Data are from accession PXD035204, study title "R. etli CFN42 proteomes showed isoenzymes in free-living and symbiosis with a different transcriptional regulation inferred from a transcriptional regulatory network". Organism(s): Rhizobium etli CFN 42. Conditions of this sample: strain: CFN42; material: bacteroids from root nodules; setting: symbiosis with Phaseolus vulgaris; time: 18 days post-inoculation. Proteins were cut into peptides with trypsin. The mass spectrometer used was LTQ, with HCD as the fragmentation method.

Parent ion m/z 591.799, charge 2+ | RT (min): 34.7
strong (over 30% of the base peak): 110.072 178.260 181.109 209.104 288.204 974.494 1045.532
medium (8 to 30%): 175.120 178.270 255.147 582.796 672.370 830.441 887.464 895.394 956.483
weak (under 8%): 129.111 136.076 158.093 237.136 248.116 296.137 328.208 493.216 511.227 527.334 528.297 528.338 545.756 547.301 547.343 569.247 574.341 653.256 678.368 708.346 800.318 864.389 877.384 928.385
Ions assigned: y1 +R 175.120, y2 +L 288.204, y6 672.370, y8 +GT 830.441, y9 +G 887.464, y10 +S 974.494, y11 +A 1045.532, b2 +HA 209.104, b3 +S 296.137, b6 +GGT 511.227, b10 895.394, y1-NH3 158.093, y10-H2O 956.483, b6-H2O 493.216, b10-H2O 877.384, a2 181.109, p-H2O²⁺ 582.796, H immonium 110.072
Match: HASGGTPTADLR (prob. 99%)
Chemical formula: C48H79N17O18
Calculated monoisotopic mass: 1181.5789 Da
Bonds covered: 7 of 11
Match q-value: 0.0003
From protein: Succinate dehydrogenase flavoprotein subunit (sdhA, Q2K3E5)
Location: 462-473
Observed mass: 1181.583 Da
Order taken from the database: G5-T6, P7-D10